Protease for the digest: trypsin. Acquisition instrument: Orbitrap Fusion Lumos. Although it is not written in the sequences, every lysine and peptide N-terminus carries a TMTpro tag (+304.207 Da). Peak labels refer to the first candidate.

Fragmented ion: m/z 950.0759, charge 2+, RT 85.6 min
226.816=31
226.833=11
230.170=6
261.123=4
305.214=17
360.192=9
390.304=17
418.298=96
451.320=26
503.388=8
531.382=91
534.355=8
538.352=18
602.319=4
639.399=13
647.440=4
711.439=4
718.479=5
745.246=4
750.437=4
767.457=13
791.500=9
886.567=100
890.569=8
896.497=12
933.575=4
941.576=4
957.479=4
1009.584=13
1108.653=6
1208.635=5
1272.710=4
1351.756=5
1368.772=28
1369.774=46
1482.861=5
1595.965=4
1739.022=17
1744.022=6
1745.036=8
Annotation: {"y1": 451.320, "y2": 538.352, "y3": 639.399, "y4": 767.457, "y5": 896.497, "y6": 1009.584, "y7": 1108.653, "y9": 1368.772, "b1": 418.298, "b2": 531.382, "b4": 791.500, "b5": 890.569, "y4-NH3": 750.437, "a1": 390.304, "a2": 503.388, "int. PY": 261.123, "int. PYV": 360.192, "int. PYVIE": 602.319, "cleaved tag": 305.214, "y9 13C": 1369.774}
Likeliest peptide: LIPYVIEQTSK
Estimated confidence: 99%
Chemical formula: C76[13C]14H149N15[15N]4O24; Error: -0.1 ppm; Explained intensity: 65%; Cleavages seen: 9 of 10; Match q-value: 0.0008; From protein: ATP-dependent Clp protease proteolytic subunit (clpP, Q6MH11); Protein positions: 14-24; Species: Bdellovibrio bacteriovorus; Observed mass: 1898.137 Da; Cleavage: one end was not made by the enzyme; Stretches of unproven order: P3-Y4